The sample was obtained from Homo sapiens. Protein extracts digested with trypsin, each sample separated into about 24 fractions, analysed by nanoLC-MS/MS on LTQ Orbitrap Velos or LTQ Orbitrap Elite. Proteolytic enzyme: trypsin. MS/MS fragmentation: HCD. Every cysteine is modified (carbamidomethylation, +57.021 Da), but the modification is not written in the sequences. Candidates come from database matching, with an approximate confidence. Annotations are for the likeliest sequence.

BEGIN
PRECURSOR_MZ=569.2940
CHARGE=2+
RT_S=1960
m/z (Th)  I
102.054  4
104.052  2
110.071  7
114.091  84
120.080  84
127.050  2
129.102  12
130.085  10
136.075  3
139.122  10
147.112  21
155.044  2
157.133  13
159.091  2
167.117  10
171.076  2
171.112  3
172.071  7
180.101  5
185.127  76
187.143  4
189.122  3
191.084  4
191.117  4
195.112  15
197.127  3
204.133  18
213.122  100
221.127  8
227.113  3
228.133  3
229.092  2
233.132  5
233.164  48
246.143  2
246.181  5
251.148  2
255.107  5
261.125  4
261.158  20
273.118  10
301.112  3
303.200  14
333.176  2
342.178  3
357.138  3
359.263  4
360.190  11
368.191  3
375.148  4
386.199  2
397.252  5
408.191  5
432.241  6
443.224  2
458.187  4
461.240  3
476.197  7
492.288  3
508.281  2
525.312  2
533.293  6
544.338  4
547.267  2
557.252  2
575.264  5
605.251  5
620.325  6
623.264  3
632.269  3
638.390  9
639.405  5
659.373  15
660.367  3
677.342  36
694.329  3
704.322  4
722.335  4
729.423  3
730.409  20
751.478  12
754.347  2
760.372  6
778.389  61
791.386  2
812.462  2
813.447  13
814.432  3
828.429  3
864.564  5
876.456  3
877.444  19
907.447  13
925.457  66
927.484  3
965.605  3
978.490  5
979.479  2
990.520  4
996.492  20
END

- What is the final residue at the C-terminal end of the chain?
  K (lysine).

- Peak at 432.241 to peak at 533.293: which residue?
  The gap is 101.052, which matches threonine (T), residue mass 101.048.

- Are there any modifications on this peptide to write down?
  Yes. On the peptide: acetylation on the N-terminus.

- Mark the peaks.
  147.112 is y1 +K | 204.133 is y2 +G | 303.200 is y3 +V | 432.241 is y4 +E | 533.293 is y5 +T | 620.325 is y6 +S | 677.342 is y7 +G | 778.389 is y8 +T | 925.457 is y9 +F | 996.492 is y10 +A | 213.122 is b2 +[Acetyl]-VA | 360.190 is b3 +F | 461.240 is b4 +T | 129.102 is y1-H2O | 130.085 is y1-NH3 | 760.372 is y8-H2O | 907.447 is y9-H2O | 978.490 is y10-H2O | 195.112 is b2-H2O | 342.178 is b3-H2O | 443.224 is b4-H2O | 114.091 is a1 | 185.127 is a2 | 375.148 is internal-GSTE | 102.054 is Imm-E | 120.080 is Imm-F

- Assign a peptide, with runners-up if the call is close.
  [Acetyl]-VAFTGSTEVGK [confident, 99%]